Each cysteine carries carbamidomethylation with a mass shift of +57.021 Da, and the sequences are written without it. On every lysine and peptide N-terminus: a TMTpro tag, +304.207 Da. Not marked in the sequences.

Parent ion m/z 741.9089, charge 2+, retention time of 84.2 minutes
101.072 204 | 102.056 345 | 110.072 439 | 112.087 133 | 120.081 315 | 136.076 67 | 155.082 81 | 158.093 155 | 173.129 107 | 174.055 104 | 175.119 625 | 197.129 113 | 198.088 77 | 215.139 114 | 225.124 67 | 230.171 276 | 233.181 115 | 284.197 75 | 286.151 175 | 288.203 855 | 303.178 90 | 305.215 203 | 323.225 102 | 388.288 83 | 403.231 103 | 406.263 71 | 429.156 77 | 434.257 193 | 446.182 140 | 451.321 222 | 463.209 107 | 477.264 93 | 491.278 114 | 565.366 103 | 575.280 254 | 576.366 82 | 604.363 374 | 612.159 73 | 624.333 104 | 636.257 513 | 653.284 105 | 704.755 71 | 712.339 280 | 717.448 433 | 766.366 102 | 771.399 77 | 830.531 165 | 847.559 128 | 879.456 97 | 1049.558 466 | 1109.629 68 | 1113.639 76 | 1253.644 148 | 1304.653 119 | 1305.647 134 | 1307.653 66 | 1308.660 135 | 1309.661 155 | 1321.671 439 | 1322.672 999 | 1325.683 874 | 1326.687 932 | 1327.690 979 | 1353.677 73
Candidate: EGLLLW[+3.9949]CQR
Match probability: 0.90
Lower-ranked matches: none found
Mods: oxidation to kynurenine on W6
Molecular formula: C59[13C]7H108N16[15N]2O18S
Theoretical neutral mass: 1481.7985 Da
Error: +3.2 ppm
Bond coverage: 8 of 8
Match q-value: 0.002
Stretches of unproven order: none
Peak identities:
- imm(Q), 101.072
- imm(E), 102.056
- imm(R-17), 112.087
- y1-17, 158.093
- y1, 175.119
- GLL internal, 284.197
- y2-17, 286.151
- y2, 303.178
- intact tag, 305.215
- a1, 406.263
- b1, 434.257
- y3-17, 446.182
- y3, 463.209
- b2, 491.278
- a3, 576.366
- b3, 604.363
- y4-17, 636.257
- y4, 653.284
- b4, 717.448
- y5, 766.366
- b5, 830.531
- y6, 879.456
- y8, 1049.558

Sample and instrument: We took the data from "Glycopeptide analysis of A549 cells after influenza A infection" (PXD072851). The protease used was trypsin. Ion dissociation was performed by HCD.